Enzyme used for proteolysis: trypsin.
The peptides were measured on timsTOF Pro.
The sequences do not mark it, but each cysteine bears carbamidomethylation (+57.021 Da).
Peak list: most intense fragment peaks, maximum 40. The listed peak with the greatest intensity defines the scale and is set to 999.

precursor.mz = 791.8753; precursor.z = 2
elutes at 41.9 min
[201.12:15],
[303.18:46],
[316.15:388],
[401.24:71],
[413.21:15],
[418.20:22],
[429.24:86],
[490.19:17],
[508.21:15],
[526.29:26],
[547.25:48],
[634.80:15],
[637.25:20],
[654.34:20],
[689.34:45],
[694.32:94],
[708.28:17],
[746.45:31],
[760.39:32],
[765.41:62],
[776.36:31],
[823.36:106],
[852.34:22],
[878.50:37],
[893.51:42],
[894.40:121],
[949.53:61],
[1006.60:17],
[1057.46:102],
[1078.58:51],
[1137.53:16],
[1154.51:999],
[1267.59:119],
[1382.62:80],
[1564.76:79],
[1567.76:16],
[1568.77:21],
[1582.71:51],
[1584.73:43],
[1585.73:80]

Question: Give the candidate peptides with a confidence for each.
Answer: SLDLPYAEFEDQR - very high, 99%

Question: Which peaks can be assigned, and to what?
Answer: 303.18 [y2 +QR], 418.20 [y3 +D], 547.25 [y4 +E], 694.32 [y5 +F], 823.36 [y6 +E], 894.40 [y7 +A], 1057.46 [y8 +Y], 1154.51 [y9 +P], 1267.59 [y10 +L], 1382.62 [y11 +D], 201.12 [b2 +SL], 316.15 [b3 +D], 429.24 [b4 +L], 526.29 [b5 +P], 760.39 [b7 +YA], 401.24 [a4]

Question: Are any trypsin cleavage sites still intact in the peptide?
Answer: Zero.